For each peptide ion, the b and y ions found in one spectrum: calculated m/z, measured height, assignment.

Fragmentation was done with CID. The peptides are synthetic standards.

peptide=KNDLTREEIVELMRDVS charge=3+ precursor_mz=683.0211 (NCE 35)
243.1452 1 b2
358.1721 2 b3
425.2104 1 y7^2+
429.2274 2 b7^2+
471.2562 1 b4
476.2463 5 y4
493.7487 7 b8^2+
550.2908 16 b9^2+
572.3038 2 b5
595.8079 2 y10^2+
599.8250 19 b10^2+
607.2868 16 y5
660.3292 3 y11^2+
664.3463 33 b11^2+
720.3709 22 y6
728.4050 2 b6
738.3798 3 y12^2+
786.4085 4 b13^2+
788.9036 10 y13^2+
845.4456 20 y14^2+
849.4135 23 y7
857.4476 6 b7
864.4591 3 b14^2+
902.9591 27 y15^2+
921.9725 13 b15^2+
948.4819 13 y8
959.9806 100 y16^2+
971.5068 18 b16^2+
986.4902 2 b8
1061.5659 3 y9
1099.5742 3 b9
1198.6426 1 b10

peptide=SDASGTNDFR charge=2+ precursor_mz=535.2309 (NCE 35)
175.1190 7 y1
203.0663 23 b2
274.1034 27 b3
322.1874 51 y2
355.1668 2 y6^2+
361.1354 25 b4
398.6828 4 y7^2+
418.1569 8 b5
434.2014 61 y8^2+
437.2143 10 y3
491.7149 3 y9^2+
519.2045 8 b6
551.2573 27 y4
633.2474 3 b7
652.3049 27 y5
709.3264 100 y6
748.2744 23 b8
796.3584 69 y7
867.3955 32 y8
895.3428 4 b9

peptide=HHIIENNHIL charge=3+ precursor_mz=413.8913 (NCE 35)
132.1019 5 y1
245.1860 5 y2
248.6475 5 y4^2+
251.1503 26 b4^2+
275.1251 14 b2
305.6690 5 y5^2+
315.6715 41 b5^2+
370.1903 100 y6^2+
372.6930 10 b6^2+
382.2449 10 y3
388.2092 37 b3
426.7323 6 y7^2+
429.7145 3 b7^2+
483.2744 3 y8^2+
496.2878 8 y4
498.2439 70 b8^2+
501.2932 18 b4
554.7859 35 b9^2+
610.3307 26 y5
630.3358 3 b5
739.3734 32 y6
858.4217 1 b7

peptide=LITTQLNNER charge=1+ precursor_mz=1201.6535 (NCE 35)
418.2045 20 y3
429.2708 4 b4
532.2474 34 y4
557.3293 51 b5
645.3315 53 y5
670.4134 39 b6
773.3900 49 y6
784.4564 46 b7
874.4377 81 y7
898.4993 31 b8
975.4854 67 y8
1027.5419 100 b9
1088.5695 29 y9

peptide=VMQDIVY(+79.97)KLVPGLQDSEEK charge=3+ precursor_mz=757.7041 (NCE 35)
276.1554 2 y2
359.1747 1 b3
424.7034 2 y7^2+
474.2017 1 b4
492.2300 3 y4
501.7405 69 y9^2+
529.2430 11 b8^2+
551.2748 3 y10^2+
585.7851 38 b9^2+
587.2858 7 b5
607.2570 4 y5
607.8168 2 y11^2+
635.3193 48 b10^2+
671.8643 1 y12^2+
683.8456 5 b11^2+
686.3542 6 b6
712.3564 4 b12^2+
735.3156 6 y6
793.3791 5 y13^2+
842.9133 6 y14^2+
848.3996 2 y7
899.4553 2 y15^2+
905.4211 6 y8
929.3839 4 b7
956.9688 2 y16^2+
1002.4738 100 y9
1057.4788 8 b8
1101.5422 1 y10
1170.5629 15 b9
1269.6312 23 b10